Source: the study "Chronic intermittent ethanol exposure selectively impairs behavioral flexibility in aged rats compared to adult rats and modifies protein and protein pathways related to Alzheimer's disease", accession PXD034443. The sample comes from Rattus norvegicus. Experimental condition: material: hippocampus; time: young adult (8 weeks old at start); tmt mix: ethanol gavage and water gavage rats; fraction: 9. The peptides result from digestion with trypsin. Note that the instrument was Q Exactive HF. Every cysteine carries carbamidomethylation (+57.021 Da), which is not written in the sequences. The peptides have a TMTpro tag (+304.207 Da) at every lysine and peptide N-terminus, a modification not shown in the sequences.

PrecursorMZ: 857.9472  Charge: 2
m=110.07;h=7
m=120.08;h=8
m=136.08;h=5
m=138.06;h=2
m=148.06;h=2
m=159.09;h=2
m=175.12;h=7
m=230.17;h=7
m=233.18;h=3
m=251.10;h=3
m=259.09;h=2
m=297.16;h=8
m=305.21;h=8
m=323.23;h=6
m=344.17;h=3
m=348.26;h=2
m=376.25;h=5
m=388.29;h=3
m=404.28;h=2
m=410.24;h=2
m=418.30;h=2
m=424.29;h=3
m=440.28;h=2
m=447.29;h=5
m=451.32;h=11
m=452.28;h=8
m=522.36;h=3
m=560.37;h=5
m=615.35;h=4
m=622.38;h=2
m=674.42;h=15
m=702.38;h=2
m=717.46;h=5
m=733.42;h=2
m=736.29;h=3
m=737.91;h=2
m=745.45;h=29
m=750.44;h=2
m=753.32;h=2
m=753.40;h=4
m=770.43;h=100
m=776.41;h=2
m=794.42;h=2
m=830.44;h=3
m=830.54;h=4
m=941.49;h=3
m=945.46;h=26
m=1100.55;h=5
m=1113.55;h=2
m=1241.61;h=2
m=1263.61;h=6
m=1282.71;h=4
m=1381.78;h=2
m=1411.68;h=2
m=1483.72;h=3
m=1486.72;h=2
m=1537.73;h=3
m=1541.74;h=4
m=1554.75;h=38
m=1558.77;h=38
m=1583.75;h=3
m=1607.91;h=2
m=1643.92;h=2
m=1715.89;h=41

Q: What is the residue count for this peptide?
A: A total of 11 residues.

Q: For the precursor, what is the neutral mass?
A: 1713.880 Da [(m/z − 1.00728) × 2].

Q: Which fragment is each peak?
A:
ion	m/z
Imm-F	120.08
Imm-Y	136.08
Imm-W	159.09
y1	175.12
internal-PAQ	297.16
intact tag	305.21
y2-NH3	344.17
internal-PAQI	410.24
a1	424.29
b1	452.28
b2	615.35
b3	702.38
y6-NH3	753.40
y6	770.43
b4	830.44
b5	945.46
y9	1100.55
b7	1113.55
b8	1241.61
y10	1263.61

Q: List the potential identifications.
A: FYSQDPAQIWR (prob. 0.99)

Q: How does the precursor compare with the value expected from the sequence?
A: The calculated m/z equals 857.9472; accordingly, the error equals -0.1 ppm.